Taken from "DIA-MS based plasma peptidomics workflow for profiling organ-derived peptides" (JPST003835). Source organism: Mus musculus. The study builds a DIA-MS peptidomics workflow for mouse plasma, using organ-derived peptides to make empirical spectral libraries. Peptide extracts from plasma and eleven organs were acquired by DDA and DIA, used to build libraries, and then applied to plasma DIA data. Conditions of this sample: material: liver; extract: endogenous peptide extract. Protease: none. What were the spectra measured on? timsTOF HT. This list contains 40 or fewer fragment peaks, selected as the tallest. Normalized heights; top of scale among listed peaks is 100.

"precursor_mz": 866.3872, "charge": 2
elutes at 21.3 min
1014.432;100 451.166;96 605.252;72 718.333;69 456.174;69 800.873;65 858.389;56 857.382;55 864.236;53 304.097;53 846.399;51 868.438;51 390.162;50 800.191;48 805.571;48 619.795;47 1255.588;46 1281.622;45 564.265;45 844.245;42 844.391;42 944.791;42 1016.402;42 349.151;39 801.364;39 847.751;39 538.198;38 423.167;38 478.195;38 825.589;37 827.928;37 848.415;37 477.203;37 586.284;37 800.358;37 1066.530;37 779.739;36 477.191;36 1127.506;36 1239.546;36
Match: [Acetyl]-M[Oxidation]NFSGKYQLQSQEN (0.99)
Modified residues: acetylation on the N-terminus and oxidation on M1 | Calculated monoisotopic mass: 1730.7570 Da | Cleavages seen: 9 of 13 | Precursor neutral mass: 1730.760 Da | Order not shown by the fragments: M1-N2, G5-Y7, Q12-E13
Fragment matches:
1014.432;100 [b8] 451.166;96 [b3] 605.252;72 [y5] 718.333;69 [y6] 456.174;69 [none] 800.873;65 [none] 858.389;56 [none] 857.382;55 [parent-H2O²⁺] 864.236;53 [none] 304.097;53 [b2] 846.399;51 [y7] 868.438;51 [none] 390.162;50 [y3] 800.191;48 [none] 805.571;48 [none] 619.795;47 [none] 1255.588;46 [b10] 1281.622;45 [y11] 564.265;45 [b9²⁺] 844.245;42 [none] 844.391;42 [none] 944.791;42 [none] 1016.402;42 [none] 349.151;39 [internal NFS] 801.364;39 [none] 847.751;39 [none] 538.198;38 [b4] 423.167;38 [a3] 478.195;38 [none] 825.589;37 [none] 827.928;37 [none] 848.415;37 [none] 477.203;37 [none] 586.284;37 [none] 800.358;37 [b13²⁺] 1066.530;37 [none] 779.739;36 [none] 477.191;36 [y4] 1127.506;36 [b9] 1239.546;36 [none]